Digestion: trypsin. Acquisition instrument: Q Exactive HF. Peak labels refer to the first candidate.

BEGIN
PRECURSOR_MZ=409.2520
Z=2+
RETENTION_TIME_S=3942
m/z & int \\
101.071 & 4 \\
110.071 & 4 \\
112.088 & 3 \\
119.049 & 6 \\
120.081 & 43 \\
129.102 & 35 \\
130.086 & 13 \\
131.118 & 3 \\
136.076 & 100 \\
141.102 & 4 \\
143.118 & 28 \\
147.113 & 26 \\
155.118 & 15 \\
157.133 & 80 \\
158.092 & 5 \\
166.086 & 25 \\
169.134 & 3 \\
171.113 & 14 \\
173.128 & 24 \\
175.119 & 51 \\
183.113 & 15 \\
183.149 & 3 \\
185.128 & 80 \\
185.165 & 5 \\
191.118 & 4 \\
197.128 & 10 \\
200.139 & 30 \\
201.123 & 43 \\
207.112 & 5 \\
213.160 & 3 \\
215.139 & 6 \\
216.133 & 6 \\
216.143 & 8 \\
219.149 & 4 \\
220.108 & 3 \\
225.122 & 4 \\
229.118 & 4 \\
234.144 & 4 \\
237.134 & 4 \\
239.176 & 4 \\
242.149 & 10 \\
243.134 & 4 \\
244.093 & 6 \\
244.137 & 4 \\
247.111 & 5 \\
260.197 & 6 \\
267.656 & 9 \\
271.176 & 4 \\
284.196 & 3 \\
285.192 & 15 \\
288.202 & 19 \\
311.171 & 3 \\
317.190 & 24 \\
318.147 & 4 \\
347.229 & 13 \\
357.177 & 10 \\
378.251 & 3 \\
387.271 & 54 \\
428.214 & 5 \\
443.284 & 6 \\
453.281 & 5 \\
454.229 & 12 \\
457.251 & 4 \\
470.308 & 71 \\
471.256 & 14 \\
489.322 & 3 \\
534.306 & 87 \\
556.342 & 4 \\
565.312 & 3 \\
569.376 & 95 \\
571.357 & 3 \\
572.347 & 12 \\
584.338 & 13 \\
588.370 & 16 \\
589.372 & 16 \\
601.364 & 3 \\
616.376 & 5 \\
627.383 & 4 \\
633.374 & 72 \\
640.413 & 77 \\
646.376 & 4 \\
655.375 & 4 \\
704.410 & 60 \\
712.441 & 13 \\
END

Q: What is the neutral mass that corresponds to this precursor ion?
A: 816.489 Da [(m/z − 1.00728) × 2].

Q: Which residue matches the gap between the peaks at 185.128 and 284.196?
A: For a gap of 99.068, the match is valine (V), with residue mass 99.068.

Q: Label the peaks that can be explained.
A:
175.119: y1 +R
288.202: y2 +L
387.271: y3 +V
534.306: y4 +M(+15.99)
267.656: y4²⁺
633.374: y5 +V
317.190: y5²⁺
704.410: y6 +A
185.128: b2 +LA
284.196: b3 +V
158.092: y1-NH3
271.176: y2-NH3
470.308: y4-CH4SO
569.376: y5-CH4SO
285.192: y5-CH4SO²⁺
640.413: y6-CH4SO
157.133: a2
318.147: internal AVM(+15.99)
112.088: imm(R-NH3)

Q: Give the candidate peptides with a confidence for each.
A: LAVM(+15.99)VLR [almost certain]

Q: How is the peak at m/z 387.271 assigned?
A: The signal at m/z 387.271 is annotated y3: the last 3 residues (VLR), charge 1+.

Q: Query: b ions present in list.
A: b2 and b3.

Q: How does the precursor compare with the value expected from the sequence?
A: The m/z calculates to 409.2518, so the error is +0.4 ppm.